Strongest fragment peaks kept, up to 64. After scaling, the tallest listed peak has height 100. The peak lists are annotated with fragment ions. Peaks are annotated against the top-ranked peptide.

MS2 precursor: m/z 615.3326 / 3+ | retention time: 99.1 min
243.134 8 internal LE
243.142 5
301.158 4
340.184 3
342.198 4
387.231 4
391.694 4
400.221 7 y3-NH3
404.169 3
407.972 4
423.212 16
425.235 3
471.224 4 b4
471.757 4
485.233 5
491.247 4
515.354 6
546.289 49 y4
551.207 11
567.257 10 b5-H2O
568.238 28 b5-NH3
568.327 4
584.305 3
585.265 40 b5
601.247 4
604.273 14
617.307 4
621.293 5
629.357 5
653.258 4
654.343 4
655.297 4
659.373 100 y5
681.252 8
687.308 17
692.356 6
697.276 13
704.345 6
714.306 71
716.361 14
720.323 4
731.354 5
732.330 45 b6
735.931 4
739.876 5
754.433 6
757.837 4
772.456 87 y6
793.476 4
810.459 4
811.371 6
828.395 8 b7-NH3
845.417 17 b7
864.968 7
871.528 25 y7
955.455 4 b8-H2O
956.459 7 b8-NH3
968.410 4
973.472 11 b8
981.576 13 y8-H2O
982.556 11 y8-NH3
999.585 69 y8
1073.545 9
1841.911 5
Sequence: QLDNNFIQVLLEELR
Reliability: 99%
Lower-ranked matches: none in contention
PTMs: none
Theoretical neutral mass: 1842.9840 Da
Matched intensity: 62%
Bonds covered: 8 of 14
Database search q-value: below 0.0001
Precursor neutral mass: 1842.976 Da
Stretches of unproven order: Q1-N4, E12-R15

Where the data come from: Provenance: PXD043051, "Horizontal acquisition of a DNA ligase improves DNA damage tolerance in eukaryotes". Sample source (organism): Adineta vaga. Conditions of this sample: material: whole animal soluble protein extract. For digestion, trypsin was used. Mass spectrometer used: timsTOF Pro.